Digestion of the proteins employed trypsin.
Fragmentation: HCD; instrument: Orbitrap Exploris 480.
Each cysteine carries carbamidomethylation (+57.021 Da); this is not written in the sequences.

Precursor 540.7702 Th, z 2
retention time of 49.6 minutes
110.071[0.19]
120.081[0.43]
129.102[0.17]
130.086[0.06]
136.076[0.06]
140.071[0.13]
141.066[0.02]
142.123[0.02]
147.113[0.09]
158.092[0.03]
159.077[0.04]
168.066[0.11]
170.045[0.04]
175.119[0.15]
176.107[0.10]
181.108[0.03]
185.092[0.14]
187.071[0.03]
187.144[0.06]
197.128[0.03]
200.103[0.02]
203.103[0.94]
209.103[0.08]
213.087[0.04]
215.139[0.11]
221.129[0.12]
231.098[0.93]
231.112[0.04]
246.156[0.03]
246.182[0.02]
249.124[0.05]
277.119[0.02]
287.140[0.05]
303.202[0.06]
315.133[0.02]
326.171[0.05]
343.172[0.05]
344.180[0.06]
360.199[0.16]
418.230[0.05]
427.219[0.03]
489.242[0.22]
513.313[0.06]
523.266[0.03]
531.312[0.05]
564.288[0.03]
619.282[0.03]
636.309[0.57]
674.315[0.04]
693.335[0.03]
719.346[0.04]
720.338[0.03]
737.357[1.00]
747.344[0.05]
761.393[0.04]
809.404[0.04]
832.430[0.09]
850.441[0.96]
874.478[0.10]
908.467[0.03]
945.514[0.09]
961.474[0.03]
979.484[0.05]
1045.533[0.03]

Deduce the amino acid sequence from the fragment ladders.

Precursor m/z 540.7702, charge 2+, neutral mass 1079.526 Da.

Series: y; read from: C-terminus; start: water plus a proton (19.018):
y1 175.119: +156.101 = R
y2 246.156: +71.037 = A
y3 360.199: +114.043 = N
y4 489.242: +129.043 = E
y5 636.309: +147.067 = F
y6 737.357: +101.048 = T
y7 850.441: +113.084 = L/I
y8 979.484: +129.043 = E
How far from the last y ion to MH+? 101.05 = T

b series from the N-terminal end, starting value H+ (1.007):
b2 231.098: +230.091 = maybe E + T, or M + V; order not shown
b3 344.180: +113.082 = L/I

matched_peptide = TELTFENAR; calculated_mass = 1079.525 Da. The masses do not tell L from I, so that choice is not read from the ladders.

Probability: 99%
Identified fragments: 120.081 [imm. F], 158.092 [y1-NH3], 175.119 [y1], 187.144 [internal LT-CO], 197.128 [internal LT-H2O], 203.103 [a2], 213.087 [b2-H2O], 215.139 [internal LT], 221.129 [internal TF-CO], 231.098 [b2], 231.112 [internal TF-H2O], 246.156 [y2], 249.124 [internal TF], 277.119 [internal FE], 326.171 [b3-H2O], 343.172 [y3-NH3], 344.180 [b3], 360.199 [y3], 427.219 [b4-H2O], 489.242 [y4], 619.282 [y5-NH3], 636.309 [y5], 719.346 [y6-H2O], 737.357 [y6], 832.430 [y7-H2O], 850.441 [y7], 961.474 [y8-H2O], 979.484 [y8]